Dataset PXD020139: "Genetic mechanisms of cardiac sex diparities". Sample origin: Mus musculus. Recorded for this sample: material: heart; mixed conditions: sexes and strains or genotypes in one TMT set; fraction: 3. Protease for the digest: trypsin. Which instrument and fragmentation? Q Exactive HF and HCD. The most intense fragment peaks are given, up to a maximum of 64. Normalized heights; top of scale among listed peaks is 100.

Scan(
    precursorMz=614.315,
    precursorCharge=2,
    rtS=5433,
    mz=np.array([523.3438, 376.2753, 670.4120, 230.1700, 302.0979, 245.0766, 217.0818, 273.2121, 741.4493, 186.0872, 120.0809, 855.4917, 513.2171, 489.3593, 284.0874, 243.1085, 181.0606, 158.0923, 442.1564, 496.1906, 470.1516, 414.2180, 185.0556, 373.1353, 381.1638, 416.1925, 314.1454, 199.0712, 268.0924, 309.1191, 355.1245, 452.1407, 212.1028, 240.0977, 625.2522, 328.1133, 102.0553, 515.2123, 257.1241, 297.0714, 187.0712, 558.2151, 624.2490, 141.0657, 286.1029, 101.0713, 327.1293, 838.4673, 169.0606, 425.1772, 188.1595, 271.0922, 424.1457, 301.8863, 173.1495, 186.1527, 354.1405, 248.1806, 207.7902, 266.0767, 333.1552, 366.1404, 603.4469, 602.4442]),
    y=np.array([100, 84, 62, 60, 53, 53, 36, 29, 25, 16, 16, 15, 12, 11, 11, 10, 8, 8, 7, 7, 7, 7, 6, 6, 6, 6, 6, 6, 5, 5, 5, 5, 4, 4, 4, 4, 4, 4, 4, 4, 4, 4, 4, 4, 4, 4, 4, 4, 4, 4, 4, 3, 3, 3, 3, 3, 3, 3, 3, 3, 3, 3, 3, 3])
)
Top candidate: DEGANAFFK(+229.16)
Est. probability: 99%
Molecular formula: C53[13C]4H83N12[15N]O17 | Explained intensity: 74% | Bonds covered: 7 of 8 | Protein's organism: Mus musculus | Order not shown by the fragments: D1-E2
Fragment ions: 102.0553: imm(E); 120.0809: imm(F); 158.0923: AN-CO internal; 169.0606: EG-H2O internal; 186.0872: AN internal; 187.0712: EG internal; 217.0818: a2+; 230.1700: cleaved tag; 243.1085: GAN internal; 245.0766: b2+; 257.1241: ANA internal; 284.0874: b3-H2O+; 302.0979: b3+; 314.1454: GANA internal; 333.1552: NAF internal; 355.1245: b4-H2O+; 373.1353: b4+; 376.2753: y1+; 470.1516: b5-NH3+; 523.3438: y2+; 558.2151: b6+; 670.4120: y3+; 741.4493: y4+; 838.4673: y5-NH3+; 855.4917: y5+